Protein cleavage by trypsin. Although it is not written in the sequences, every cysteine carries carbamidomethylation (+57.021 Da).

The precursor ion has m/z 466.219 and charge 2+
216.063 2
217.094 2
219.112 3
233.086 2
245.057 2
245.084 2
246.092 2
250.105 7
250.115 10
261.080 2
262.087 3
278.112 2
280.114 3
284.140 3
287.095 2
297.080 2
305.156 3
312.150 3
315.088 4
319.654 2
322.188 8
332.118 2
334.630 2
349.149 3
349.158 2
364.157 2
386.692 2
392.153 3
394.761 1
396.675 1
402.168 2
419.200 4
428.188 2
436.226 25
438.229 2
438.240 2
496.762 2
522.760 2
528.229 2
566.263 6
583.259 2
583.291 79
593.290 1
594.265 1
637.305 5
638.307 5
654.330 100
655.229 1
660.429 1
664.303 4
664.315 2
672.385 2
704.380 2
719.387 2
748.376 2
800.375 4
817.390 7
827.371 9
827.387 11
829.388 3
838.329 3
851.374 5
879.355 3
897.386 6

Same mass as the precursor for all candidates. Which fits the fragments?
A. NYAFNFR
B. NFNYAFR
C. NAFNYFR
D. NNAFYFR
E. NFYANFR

A, that is, NYAFNFR. Matched b and y fragment ions: 7 for A, 2 for B, 2 for C, 2 for D and 3 for E.

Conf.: confident, 99%
Peak identities: 322.188 y2 | 436.226 y3 | 583.291 y4 | 654.330 y5 | 817.390 y6 | 278.112 b2 | 349.149 b3 | 305.156 y2-NH3 | 419.200 y3-NH3 | 566.263 y4-NH3 | 637.305 y5-NH3 | 800.375 y6-NH3 | 261.080 b2-NH3 | 332.118 b3-NH3 | 250.115 a2 | 219.112 internal AF